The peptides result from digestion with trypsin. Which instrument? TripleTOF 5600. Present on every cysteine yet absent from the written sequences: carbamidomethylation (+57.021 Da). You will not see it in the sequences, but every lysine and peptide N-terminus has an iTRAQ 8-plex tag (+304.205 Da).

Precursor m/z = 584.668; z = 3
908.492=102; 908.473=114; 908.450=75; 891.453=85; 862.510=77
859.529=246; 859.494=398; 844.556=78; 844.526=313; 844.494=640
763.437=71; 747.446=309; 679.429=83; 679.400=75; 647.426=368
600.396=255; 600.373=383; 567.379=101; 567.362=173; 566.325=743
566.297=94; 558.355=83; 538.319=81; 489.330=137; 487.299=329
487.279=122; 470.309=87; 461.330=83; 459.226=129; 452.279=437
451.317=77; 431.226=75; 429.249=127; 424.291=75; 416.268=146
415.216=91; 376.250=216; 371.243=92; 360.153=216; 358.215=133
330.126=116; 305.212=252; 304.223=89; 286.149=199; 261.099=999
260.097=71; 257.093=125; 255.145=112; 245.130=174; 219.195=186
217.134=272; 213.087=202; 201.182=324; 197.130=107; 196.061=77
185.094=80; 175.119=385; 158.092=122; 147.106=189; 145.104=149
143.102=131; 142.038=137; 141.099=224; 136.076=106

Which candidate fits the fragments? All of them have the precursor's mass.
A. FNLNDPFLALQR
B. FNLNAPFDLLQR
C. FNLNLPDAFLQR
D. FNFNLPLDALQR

Candidate A, FNLNDPFLALQR.

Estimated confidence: fairly confident
Annotation: {"175.119": "y(1)", "416.268": "y(3)", "487.299": "y(4)", "600.373": "y(5)", "747.446": "y(6)", "844.494": "y(7)", "452.279": "b(1)", "566.325": "b(2)", "679.400": "b(3)", "908.473": "b(5)", "158.092": "y(1)-NH3", "286.149": "y(2)-NH3", "891.453": "b(5)-NH3", "424.291": "a(1)", "538.319": "a(2)", "360.153": "internal-DPF", "429.249": "internal-PFLA", "305.212": "cleaved tag"}